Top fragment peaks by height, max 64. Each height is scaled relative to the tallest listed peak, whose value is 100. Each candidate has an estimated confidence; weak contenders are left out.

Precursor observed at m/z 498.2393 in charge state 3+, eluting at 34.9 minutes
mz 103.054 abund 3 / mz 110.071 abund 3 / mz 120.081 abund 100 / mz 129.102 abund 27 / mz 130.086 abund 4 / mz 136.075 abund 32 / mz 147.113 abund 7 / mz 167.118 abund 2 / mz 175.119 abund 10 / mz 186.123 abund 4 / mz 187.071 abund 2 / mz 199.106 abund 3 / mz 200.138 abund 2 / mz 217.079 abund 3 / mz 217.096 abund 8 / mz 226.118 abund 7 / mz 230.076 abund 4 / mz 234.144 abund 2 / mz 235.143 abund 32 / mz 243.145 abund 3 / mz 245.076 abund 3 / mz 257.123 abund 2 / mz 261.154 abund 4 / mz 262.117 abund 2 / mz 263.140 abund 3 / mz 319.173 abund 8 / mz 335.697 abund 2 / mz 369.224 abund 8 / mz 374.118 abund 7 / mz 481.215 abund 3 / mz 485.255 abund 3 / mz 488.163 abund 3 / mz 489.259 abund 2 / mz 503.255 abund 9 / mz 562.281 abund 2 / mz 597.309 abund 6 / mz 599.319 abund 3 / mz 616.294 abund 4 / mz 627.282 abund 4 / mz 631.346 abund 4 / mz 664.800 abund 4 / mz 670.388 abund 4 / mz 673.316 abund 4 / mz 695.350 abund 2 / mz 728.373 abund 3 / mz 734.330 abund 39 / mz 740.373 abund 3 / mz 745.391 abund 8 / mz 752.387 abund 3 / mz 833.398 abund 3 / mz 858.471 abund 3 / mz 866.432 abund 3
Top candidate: FNDEEINKNQNK
ID confidence: 0.99
Other contenders: nothing close
Molecular formula: C62H97N19O24 | Theoretical neutral mass: 1491.6954 Da | Precursor mass error: +0.5 ppm | Bonds covered: 8 of 11 | Source protein: ATP-dependent RNA helicase DBP9 (DBP9, Q06218) | Position in protein: 235-246 | Species: Saccharomyces cerevisiae | Precursor neutral mass: 1491.696 Da
Fragment ions: immonium F 120.081 | y1-H2O 129.102 | y4 503.255 | y6 745.391 | int(DEE) 374.118 | y1 147.113 | y2 261.154 | b11-H2O 2+ 664.800 | y1-NH3 130.086 | y11 2+ 673.316 | y10 2+ 616.294 | y5 631.346 | y7 858.471 | y2-H2O 243.145 | y8-H2O 2+ 485.255 | y6-NH3 728.373 | b2 262.117

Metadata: Derived from Saccharomyces cerevisiae. Experimental condition: material: whole cell lysate, affinity pulldown eluate; medium: YPD; time: mid-exponential phase. Digestion: trypsin. The instrument in this experiment was Q Exactive.